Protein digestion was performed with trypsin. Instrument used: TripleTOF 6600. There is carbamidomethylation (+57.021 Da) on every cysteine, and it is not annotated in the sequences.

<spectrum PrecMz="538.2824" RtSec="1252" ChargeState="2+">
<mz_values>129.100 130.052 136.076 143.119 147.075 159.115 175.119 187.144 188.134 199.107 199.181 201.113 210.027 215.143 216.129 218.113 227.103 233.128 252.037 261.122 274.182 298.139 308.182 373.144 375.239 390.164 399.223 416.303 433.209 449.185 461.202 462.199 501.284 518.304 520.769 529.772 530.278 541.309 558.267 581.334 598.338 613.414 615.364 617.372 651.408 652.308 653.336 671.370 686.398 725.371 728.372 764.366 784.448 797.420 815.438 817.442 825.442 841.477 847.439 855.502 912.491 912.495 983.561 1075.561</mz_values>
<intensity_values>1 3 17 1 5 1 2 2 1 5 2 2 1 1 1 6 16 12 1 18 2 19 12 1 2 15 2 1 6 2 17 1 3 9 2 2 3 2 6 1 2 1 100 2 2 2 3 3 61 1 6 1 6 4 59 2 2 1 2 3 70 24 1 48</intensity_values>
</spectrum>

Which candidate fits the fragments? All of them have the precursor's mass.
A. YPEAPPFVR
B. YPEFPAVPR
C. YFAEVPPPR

Option A.

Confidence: 99%
Labelled peaks: immonium Y 136.076, y_1 175.119, int. PE-28 199.107, int. PE 227.103, a_2 233.128, b_2 261.122, int. PEA 298.139, y_5^2 308.182, b_3 390.164, y_7-18^2 399.223, a_4 433.209, b_4 461.202, y_4-17 501.284, y_4 518.304, parent-17^2 529.772, y_5-17 598.338, y_5 615.364, y_6 686.398, y_7-18 797.420, y_7 815.438, y_8 912.495, parent 1075.561